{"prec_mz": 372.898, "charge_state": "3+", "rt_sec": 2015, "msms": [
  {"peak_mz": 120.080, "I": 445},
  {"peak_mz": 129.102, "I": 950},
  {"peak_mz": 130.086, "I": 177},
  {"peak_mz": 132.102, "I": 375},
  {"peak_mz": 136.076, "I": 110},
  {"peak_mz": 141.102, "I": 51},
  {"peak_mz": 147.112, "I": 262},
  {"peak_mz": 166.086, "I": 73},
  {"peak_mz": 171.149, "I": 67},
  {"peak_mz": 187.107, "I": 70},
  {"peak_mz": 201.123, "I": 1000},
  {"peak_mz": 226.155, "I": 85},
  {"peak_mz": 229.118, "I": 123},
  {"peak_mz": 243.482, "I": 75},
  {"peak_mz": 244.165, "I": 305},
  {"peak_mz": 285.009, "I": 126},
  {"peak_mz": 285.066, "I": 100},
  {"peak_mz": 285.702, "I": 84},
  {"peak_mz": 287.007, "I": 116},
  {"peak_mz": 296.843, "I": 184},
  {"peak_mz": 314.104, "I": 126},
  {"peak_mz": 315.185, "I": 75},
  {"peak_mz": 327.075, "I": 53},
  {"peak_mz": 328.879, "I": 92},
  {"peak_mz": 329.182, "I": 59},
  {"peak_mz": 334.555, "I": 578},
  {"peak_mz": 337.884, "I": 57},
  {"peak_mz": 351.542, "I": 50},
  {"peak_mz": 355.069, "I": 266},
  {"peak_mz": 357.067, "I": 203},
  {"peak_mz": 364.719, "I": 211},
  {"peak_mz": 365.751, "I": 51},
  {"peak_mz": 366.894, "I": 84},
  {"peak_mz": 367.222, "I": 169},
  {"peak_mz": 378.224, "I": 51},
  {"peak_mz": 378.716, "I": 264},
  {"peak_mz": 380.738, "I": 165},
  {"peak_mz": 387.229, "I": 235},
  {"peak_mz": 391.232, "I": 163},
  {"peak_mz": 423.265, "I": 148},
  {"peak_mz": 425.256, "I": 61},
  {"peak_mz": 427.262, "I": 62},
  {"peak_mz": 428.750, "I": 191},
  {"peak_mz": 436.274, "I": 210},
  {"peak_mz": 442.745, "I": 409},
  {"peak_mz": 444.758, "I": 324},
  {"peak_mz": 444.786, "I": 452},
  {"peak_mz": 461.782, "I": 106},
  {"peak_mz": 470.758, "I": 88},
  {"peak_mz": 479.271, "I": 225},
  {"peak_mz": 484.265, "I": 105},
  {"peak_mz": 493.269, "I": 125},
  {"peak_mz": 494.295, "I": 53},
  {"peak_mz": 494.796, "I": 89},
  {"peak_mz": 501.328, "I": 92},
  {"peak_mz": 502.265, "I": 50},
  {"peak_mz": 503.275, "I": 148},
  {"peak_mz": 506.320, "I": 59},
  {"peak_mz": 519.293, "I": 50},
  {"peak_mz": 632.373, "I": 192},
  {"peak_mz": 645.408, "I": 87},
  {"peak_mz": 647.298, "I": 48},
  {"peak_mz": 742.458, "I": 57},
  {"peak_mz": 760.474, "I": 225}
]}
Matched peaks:
mz,ion
120.08,imm. F
129.10,y1-H2O
130.09,y1-NH3
147.11,y1
201.12,a2
226.16,y2-H2O
229.12,b2
244.17,y2
334.56,y8^3
366.89,p-H2O^3
367.22,p-NH3^3
380.74,y6^2
391.23,y3
428.75,b7-NH3^2
436.27,y7-NH3^2
444.79,y7^2
501.33,y8^2
502.27,y4-NH3
519.29,y4
632.37,y5
760.47,y6
Putative peptide: DLKKIQFPK
Confidence: very high
PTMs: none; Calculated mass: 1115.6703 Da; Bonds covered: 8 of 8; Taxon: Homo sapiens; Precursor neutral mass: 1115.672 Da; Order not shown by the fragments: none

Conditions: The sample was prepared from Homo sapiens. The sample: strain: LP-1; material: cell line MHC class I immunopeptides; extract: 50% acetonitrile C18 elution. Keep in mind that nobody digested this sample with a protease before measuring it. The fragmentation method was HCD, and the measurements were made on Q Exactive.